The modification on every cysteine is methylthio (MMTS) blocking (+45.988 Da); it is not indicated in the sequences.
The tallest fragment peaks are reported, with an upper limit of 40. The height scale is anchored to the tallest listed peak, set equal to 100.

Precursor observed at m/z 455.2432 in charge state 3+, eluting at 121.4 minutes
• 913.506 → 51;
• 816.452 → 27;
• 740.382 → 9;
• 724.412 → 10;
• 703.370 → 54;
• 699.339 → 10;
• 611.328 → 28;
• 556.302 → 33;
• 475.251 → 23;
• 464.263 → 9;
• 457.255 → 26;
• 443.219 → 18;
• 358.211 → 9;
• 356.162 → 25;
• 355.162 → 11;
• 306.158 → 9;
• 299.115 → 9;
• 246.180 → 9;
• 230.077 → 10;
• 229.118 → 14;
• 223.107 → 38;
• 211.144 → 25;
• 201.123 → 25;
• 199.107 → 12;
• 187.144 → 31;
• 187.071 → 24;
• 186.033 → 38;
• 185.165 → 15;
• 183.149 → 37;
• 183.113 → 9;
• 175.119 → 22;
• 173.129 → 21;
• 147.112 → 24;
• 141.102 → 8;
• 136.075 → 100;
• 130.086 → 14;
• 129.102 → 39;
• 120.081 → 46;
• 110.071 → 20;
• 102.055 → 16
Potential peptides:
- LSSYPLFLHMR: almost certain
Elemental formula: C64H98N16O15S; Share of listed intensity explained: 56%; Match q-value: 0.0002; Source protein: Deoxyribonuclease Tat-D (YBL055C, P34220); Position in protein: 218-228; Protein's organism: Saccharomyces cerevisiae; Residues the ladder does not order: L1-S2, S3-Y4
Annotation: {"136.075": "imm Y", "703.370": "y5", "913.506": "y7", "120.081": "imm F", "183.149": "PL-CO internal", "556.302": "y4", "816.452": "y6", "457.255": "y7^2", "211.144": "PL internal", "201.123": "b2", "175.119": "y1", "173.129": "a2", "110.071": "imm H", "443.219": "y3", "306.158": "y2", "358.211": "PLF internal", "183.113": "b2-H2O"}

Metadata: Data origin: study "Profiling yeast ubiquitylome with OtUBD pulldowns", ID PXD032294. The material is from Saccharomyces cerevisiae. The sample: material: whole cell lysate, affinity pulldown eluate; medium: YPD; time: mid-exponential phase. Proteins were cut into peptides with trypsin. The instrument used was Q Exactive.